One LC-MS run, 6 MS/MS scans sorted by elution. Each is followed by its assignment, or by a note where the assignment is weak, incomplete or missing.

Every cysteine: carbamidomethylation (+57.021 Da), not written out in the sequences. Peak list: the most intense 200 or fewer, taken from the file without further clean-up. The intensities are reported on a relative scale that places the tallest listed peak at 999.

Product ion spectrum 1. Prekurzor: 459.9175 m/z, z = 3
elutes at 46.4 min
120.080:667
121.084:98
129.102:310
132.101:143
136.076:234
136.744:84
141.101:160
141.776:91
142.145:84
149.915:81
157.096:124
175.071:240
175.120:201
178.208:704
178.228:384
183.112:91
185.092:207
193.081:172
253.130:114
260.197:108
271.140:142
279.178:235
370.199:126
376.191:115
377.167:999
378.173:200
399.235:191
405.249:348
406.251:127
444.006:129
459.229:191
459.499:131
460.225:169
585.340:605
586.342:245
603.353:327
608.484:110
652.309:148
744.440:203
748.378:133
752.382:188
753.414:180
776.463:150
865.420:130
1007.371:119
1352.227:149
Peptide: KLYPTVGK[GG]PSSS (prob. 0.90)
Modified residues: a diglycine remnant of ubiquitin on K8
Protein: Mitochondrial fission process protein 1 (MTFP1, Q9UDX5)
Precursor neutral mass: 1376.731 Da
Order taken from the database: K1-Y3, P4-T5, V6-K8, P9-S10
Fragment matches: 377.17 y4, 585.34 b5-18, 405.25 b3, 603.35 b5, 586.34 b5-18 isotope, 175.07 y2-18, 136.08 Imm-Y, 378.17 y4 isotope, 399.24 internal VGK[GG], 193.08 y2, 406.25 b3 isotope

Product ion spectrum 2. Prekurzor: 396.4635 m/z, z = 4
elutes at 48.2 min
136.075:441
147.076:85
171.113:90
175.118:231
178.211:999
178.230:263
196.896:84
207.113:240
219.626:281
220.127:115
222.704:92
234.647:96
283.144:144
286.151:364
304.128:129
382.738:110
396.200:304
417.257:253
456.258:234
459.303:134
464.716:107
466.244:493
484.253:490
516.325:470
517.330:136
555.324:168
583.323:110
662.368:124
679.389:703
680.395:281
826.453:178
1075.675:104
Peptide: REPTVSSFYVK[GG]R (prob. 0.99)
Modified residues: a diglycine remnant of ubiquitin on K11
Protein: Nucleolar complex protein 4 homolog (NOC4L, Q9BVI4)
Precursor neutral mass: 1581.825 Da
Order taken from the database: R1-E2, P3-T4
Fragment matches: 679.39 y4, 466.24 b4-18, 484.25 b4, 516.33 y3, 136.08 Imm-Y, 286.15 b2, 680.40 y4 isotope, 417.26 y2, 456.26 a4, 175.12 y1, 826.45 y5, 555.32 a5, 517.33 y3 isotope, 662.37 y4-17, 583.32 b5

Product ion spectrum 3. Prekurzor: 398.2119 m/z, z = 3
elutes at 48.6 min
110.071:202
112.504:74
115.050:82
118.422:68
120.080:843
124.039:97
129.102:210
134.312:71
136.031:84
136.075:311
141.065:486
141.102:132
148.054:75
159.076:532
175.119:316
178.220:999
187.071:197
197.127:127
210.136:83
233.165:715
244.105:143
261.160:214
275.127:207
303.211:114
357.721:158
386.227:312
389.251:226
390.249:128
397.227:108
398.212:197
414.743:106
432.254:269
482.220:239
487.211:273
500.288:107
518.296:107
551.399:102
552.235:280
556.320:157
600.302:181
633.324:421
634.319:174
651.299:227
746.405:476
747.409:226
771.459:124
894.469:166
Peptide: GEIFLDEK[GG]K (prob. 0.95)
Modified residues: a diglycine remnant of ubiquitin on K8
Protein: Peroxiredoxin-like 2A (PRXL2A, Q9BRX8)
Precursor neutral mass: 1191.614 Da
Order taken from the database: G1-E2, I3-F4, K8-K9
Fragment matches: 120.08 Imm-F, 159.08 a2, 746.41 y5, 633.32 y4, 487.21 internal DEK[GG], 747.41 y5 isotope, 389.25 y2, 129.10 y1-18, 187.07 b2, 398.21 precursor^3, 600.30 internal LDEK[GG], 500.29 y3-18, 518.30 y3

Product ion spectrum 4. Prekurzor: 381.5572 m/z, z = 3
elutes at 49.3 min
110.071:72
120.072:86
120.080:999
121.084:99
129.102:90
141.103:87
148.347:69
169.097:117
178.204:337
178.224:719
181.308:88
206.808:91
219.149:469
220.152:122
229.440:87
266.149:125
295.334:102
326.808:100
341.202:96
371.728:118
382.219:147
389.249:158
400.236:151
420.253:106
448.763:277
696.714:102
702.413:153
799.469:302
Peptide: FVPPALEK[GG]K (prob. 0.90) or FVPPALEKK[GG] (prob. 0.10)
The site of the modification is ambiguous.
Modified residues: a diglycine remnant of ubiquitin on K8
Protein: NAD(P)H-hydrate epimerase (NAXE, Q8NCW5)
Precursor neutral mass: 1141.650 Da
Order taken from the database: F1-V2, A5-E7, K8-K9
Fragment matches for the first candidate: 120.08 Imm-F, 219.15 a2, 799.47 y6, 448.76 y7^2, 389.25 y2, 702.41 y5, 400.24 y6^2, 266.15 internal PPA, 220.15 a2 isotope, 169.10 internal PA, 121.08 Imm-F isotope, 129.10 y1-18, 141.10 internal PA-28

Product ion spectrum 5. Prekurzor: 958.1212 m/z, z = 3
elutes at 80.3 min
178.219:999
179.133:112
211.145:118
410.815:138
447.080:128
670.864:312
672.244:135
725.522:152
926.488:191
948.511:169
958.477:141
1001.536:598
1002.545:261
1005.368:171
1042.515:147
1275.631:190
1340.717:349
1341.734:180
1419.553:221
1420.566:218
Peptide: MGDEGGESELLGEDLPLEPSVTK[GG]AER (prob. 0.60) or none of these (prob. 0.40)
Precursor neutral mass: 2871.342 Da
Fragment matches: 1001.54 y8, 1340.72 y11, 670.86 y11^2, 1002.55 y8 isotope, 1419.55 b14, 1420.57 b14 isotope, 1005.37 b10

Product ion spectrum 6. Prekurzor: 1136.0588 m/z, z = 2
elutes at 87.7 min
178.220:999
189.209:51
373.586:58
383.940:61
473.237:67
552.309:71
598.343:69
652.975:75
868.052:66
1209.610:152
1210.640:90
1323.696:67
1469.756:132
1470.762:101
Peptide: TASNVEEAFINTAK[GG]EIYEK (prob. 0.60) or none of these (prob. 0.40)
Precursor neutral mass: 2270.103 Da
Fragment matches: 1209.61 y9, 1469.76 y11, 1470.76 y11 isotope, 552.31 y4, 473.24 b5

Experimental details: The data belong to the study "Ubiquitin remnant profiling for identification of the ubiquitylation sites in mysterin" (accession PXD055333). The biological source of the sample is Homo sapiens. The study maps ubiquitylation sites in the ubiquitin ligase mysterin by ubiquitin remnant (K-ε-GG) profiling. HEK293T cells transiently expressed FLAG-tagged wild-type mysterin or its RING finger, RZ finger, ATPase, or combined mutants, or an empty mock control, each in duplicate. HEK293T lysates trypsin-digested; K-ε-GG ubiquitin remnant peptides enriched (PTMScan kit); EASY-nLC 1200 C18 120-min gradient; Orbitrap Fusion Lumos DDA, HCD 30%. Experimental condition: strain: HEK293T; material: cells; extract: K-ε-GG ubiquitin remnant peptide enrichment. The digest was prepared with trypsin. MS2 spectra: HCD, acquired on Orbitrap Fusion Lumos.